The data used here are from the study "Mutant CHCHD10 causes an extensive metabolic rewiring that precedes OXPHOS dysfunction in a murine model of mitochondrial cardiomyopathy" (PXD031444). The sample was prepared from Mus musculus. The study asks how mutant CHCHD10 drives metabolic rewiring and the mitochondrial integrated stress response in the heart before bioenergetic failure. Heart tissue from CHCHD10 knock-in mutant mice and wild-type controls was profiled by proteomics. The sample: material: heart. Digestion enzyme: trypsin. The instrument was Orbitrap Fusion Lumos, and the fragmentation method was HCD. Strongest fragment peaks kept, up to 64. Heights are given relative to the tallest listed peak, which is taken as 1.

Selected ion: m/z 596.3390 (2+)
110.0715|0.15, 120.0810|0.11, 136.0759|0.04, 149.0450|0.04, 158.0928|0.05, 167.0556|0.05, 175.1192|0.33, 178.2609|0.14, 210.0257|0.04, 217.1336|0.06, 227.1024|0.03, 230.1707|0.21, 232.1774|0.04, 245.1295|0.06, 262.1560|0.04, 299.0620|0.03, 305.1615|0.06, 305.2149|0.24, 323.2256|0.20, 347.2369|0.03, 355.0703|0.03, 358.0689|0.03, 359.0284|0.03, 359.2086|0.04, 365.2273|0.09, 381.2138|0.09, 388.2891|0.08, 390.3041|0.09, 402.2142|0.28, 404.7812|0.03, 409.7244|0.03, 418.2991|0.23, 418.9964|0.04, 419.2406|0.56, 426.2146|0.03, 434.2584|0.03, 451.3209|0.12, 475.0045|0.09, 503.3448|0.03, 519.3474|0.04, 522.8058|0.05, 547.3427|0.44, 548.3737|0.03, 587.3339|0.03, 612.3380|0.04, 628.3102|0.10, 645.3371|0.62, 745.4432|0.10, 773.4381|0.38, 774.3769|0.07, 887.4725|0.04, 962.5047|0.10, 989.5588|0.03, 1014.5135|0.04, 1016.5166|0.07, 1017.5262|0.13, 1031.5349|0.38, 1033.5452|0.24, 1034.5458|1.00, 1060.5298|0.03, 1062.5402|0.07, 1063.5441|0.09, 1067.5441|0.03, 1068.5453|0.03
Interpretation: [+304.2071]-IEPEPFR [highly likely, 90%]
Modified residues: a TMTpro tag on the N-terminus | Formula: C49[13C]7H87N11[15N]2O15 | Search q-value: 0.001
Annotated peaks:
110.0715|0.15 [unassigned], 120.0810|0.11 [imm(F)], 136.0759|0.04 [unassigned], 149.0450|0.04 [unassigned], 158.0928|0.05 [y1-NH3], 167.0556|0.05 [unassigned], 175.1192|0.33 [y1], 178.2609|0.14 [unassigned], 210.0257|0.04 [unassigned], 217.1336|0.06 [int. PF-CO], 227.1024|0.03 [int. EP], 230.1707|0.21 [unassigned], 232.1774|0.04 [unassigned], 245.1295|0.06 [int. PF], 262.1560|0.04 [unassigned], 299.0620|0.03 [unassigned], 305.1615|0.06 [y2-NH3], 305.2149|0.24 [intact tag], 323.2256|0.20 [unassigned], 347.2369|0.03 [unassigned], 355.0703|0.03 [unassigned], 358.0689|0.03 [unassigned], 359.0284|0.03 [unassigned], 359.2086|0.04 [unassigned], 365.2273|0.09 [unassigned], 381.2138|0.09 [unassigned], 388.2891|0.08 [unassigned], 390.3041|0.09 [a1], 402.2142|0.28 [y3-NH3], 404.7812|0.03 [unassigned], 409.7244|0.03 [unassigned], 418.2991|0.23 [b1], 418.9964|0.04 [unassigned], 419.2406|0.56 [y3], 426.2146|0.03 [unassigned], 434.2584|0.03 [unassigned], 451.3209|0.12 [unassigned], 475.0045|0.09 [unassigned], 503.3448|0.03 [unassigned], 519.3474|0.04 [a2], 522.8058|0.05 [unassigned], 547.3427|0.44 [b2], 548.3737|0.03 [unassigned], 587.3339|0.03 [parent-H2O++], 612.3380|0.04 [unassigned], 628.3102|0.10 [y5-NH3], 645.3371|0.62 [y5], 745.4432|0.10 [a4], 773.4381|0.38 [b4], 774.3769|0.07 [y6], 887.4725|0.04 [unassigned], 962.5047|0.10 [unassigned], 989.5588|0.03 [unassigned], 1014.5135|0.04 [unassigned], 1016.5166|0.07 [unassigned], 1017.5262|0.13 [unassigned], 1031.5349|0.38 [unassigned], 1033.5452|0.24 [unassigned], 1034.5458|1.00 [unassigned], 1060.5298|0.03 [unassigned], 1062.5402|0.07 [unassigned], 1063.5441|0.09 [unassigned], 1067.5441|0.03 [unassigned], 1068.5453|0.03 [unassigned]